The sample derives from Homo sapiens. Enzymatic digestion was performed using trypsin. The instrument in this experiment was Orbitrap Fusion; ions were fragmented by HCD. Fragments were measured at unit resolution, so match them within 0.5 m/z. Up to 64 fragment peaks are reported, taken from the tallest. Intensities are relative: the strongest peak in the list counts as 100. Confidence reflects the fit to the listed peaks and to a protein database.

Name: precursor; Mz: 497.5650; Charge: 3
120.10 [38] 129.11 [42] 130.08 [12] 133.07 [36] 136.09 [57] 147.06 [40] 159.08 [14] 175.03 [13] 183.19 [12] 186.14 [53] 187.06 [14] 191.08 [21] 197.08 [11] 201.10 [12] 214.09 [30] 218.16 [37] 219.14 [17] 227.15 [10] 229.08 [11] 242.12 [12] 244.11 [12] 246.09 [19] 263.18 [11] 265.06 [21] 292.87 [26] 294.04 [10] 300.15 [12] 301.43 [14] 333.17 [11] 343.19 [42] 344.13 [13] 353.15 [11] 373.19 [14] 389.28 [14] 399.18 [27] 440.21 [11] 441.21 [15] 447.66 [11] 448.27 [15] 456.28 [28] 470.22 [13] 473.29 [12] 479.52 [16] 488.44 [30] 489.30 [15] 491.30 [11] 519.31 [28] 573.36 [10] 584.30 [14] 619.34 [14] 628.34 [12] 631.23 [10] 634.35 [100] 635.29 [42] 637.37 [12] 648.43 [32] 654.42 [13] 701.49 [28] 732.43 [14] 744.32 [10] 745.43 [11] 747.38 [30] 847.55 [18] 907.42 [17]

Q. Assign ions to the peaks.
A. y1 +K at 147.06, y2 +A at 218.16, y3 +D at 333.17, y4 +D at 448.27, y5 +A at 519.31, y6 +D at 634.35, y7 +L at 747.38, y8 +C[+57.0215] at 907.42, b2 +NV at 214.09, b3 +E at 343.19, b4 +L at 456.28, b5 +Q at 584.30, b6 +C[+57.0215] at 744.32, b11++ at 637.37, y1-H2O at 129.11, y2-NH3 at 201.10, b2-NH3 at 197.08, b11-H2O++ at 628.34, a2 at 186.14, y6 M+1 at 635.29

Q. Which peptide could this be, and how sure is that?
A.
#1 NVELQC[+57.0215]LDADDAK | secure, 99%

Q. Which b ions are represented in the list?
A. b2, b3, b4, b5, b6 and b11.

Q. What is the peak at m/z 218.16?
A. Ion y2 is the peak at m/z 218.16: the last 2 residues (AK), charge 1+.

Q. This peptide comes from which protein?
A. Band 3 anion transport protein (SLC4A1, P02730), residues 880 to 892.